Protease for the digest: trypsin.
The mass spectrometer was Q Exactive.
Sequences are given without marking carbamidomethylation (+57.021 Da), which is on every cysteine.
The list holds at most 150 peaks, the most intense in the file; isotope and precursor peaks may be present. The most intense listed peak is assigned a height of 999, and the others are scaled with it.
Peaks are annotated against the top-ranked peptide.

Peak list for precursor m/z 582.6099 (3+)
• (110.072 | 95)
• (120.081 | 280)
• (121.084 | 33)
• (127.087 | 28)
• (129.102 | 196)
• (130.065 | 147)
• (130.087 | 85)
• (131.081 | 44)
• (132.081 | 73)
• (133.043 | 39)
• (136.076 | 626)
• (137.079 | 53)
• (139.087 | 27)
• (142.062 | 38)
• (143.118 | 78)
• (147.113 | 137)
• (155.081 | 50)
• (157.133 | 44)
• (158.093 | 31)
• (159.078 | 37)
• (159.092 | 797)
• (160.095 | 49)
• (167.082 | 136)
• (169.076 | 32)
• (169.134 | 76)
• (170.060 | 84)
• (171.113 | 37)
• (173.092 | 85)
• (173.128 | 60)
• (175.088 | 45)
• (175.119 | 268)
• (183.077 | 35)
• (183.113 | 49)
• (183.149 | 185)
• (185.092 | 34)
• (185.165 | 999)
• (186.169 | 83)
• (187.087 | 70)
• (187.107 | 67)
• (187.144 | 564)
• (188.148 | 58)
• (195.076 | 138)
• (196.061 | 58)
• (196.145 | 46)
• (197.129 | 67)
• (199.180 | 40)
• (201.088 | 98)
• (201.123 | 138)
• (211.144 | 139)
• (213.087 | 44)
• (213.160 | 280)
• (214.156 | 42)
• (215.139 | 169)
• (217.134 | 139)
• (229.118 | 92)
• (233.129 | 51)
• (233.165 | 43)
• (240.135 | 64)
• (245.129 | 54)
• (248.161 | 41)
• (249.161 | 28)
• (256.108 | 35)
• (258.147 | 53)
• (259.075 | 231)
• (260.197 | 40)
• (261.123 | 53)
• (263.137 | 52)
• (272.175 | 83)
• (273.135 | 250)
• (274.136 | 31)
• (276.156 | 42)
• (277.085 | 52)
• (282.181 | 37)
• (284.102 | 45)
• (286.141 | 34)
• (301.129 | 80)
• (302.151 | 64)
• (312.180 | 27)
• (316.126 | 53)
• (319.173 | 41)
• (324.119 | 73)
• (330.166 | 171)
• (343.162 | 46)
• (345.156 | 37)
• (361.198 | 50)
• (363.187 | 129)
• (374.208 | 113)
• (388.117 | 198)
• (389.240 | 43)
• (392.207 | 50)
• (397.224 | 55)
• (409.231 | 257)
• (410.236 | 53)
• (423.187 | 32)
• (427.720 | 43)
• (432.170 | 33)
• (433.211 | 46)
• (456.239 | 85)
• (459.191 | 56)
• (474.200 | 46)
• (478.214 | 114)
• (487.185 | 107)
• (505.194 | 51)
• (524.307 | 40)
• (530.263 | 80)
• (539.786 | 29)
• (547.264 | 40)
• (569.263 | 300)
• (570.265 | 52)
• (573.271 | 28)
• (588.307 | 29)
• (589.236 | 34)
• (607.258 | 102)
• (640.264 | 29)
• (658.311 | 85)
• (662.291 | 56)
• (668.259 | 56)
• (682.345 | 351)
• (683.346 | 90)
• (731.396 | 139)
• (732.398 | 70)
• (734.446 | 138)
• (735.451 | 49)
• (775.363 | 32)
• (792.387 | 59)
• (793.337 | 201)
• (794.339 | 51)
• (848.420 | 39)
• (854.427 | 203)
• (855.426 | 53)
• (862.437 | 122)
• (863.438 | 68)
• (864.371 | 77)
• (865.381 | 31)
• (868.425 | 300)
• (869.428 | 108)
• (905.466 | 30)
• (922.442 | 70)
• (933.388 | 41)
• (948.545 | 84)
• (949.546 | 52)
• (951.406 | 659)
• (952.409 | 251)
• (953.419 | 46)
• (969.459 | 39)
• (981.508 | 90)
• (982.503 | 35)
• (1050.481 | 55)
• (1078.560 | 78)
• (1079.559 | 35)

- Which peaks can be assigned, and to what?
  y1+ +R (175.119), y2+ +H (312.180), y3+ +P (409.231), y4+ +C (569.263), y5+ +L (682.345), y6+ +W (868.425), y7+ +L (981.508), y8+ +P (1078.560), y8++ (539.786), b2+ +EM[+15.9949] (277.085), b4+ +EV (505.194), b5+ +Y (668.259), y1-NH3+ (158.093), y3-NH3+ (392.207), b2-CH4SO+ (213.087), b2-H2O+ (259.075), b3-H2O+ (388.117), b4-H2O+ (487.185), a5+ (640.264), internal-YPL (374.208), internal-PLW (397.224), imm. H (110.072), imm. C(cam) (133.043), imm. Y (136.076), imm. W (159.092), imm. Y isotope (137.079), imm. W isotope (160.095), y3+ isotope (410.236), y4+ isotope (570.265), y5+ isotope (683.346), y6+ isotope (869.428), y7+ isotope (982.503), y8+ isotope (1079.559)

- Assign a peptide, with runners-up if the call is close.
  EM[+15.9949]EVYPLWLCPHR 0.99